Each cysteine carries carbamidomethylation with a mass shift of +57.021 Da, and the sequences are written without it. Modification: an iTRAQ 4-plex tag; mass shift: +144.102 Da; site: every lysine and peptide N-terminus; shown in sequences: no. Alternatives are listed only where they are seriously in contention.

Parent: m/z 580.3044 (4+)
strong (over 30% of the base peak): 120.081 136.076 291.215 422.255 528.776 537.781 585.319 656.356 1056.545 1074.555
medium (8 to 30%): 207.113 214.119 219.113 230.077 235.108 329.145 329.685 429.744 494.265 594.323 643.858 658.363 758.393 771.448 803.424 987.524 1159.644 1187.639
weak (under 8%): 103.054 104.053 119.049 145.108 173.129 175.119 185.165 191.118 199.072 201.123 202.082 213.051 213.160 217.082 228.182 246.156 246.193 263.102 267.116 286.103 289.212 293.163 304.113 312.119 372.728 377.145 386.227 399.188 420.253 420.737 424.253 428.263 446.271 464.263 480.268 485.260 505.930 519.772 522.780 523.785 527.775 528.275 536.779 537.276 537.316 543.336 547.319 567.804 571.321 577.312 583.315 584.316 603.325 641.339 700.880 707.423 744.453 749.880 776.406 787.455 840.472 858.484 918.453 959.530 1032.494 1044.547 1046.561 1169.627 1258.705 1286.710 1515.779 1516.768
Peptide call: RLEDLSESIVNDFAYMK
Conf.: 0.99
Modifications: only the fixed ones
Formula: C97[13C]6H164N24[15N]2O32S
Monoisotopic mass: 2317.1868 Da
Intensity explained: 89%
Bond coverage: 14 of 16
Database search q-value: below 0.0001
Protein: Transmembrane emp24 domain-containing protein 10 (Tmed10, Q9D1D4)
Position in protein: 153-169
Species: Mus musculus
Precursor neutral mass: 2317.188 Da
Order not fixed by the main ion series: R1-E3
Assignments: 291.215 = y1 +K, 422.255 = y2 +M, 585.319 = y3 +Y, 293.163 = y3^2+, 656.356 = y4 +A, 803.424 = y5 +F, 918.453 = y6 +D, 1032.494 = y7 +N, 543.336 = b3 +RLE, 658.363 = b4 +D, 329.685 = b4^2+, 771.448 = b5 +L, 386.227 = b5^2+, 858.484 = b6 +S, 429.744 = b6^2+, 987.524 = b7 +E, 494.265 = b7^2+, 1074.555 = b8 +S, 537.781 = b8^2+, 1187.639 = b9 +I, 594.323 = b9^2+, 1286.710 = b10 +V, 643.858 = b10^2+, 700.880 = b11^2+ +N, 1515.779 = b12 +D, 758.393 = b12^2+, 641.339 = b4-17, 840.472 = b6-18, 420.737 = b6-18^2+, 485.260 = b7-18^2+, 1056.545 = b8-18, 528.776 = b8-18^2+, 1169.627 = b9-18, 749.880 = b12-17^2+, 959.530 = a7, 1046.561 = a8, 1159.644 = a9, 1258.705 = a10, 173.129 = internal-LS-28, 185.165 = internal-IV-28, 191.118 = internal-FA-28, 199.072 = internal-SE-18, 201.123 = internal-LS, 202.082 = internal-ND-28, 207.113 = internal-AY-28, 213.160 = internal-IV, 214.119 = internal-VN, 217.082 = internal-SE, 219.113 = internal-FA, 230.077 = internal-ND, 235.108 = internal-AY, 263.102 = internal-DF, 286.103 = internal-SES-18, 304.113 = internal-SES, 329.145 = internal-VND, 377.145 = internal-NDF, 104.053 = Imm-M, 120.081 = Imm-F, 136.076 = Imm-Y, 145.108 = cleaved tag

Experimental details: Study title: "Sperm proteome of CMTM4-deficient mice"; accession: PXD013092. The sample material stems from Mus musculus. Sample conditions: material: sperm; itraq mix: Cmtm4 knockout and wild type. Peptides were generated by digestion with trypsin. Tandem mass spectra were obtained on Q Exactive.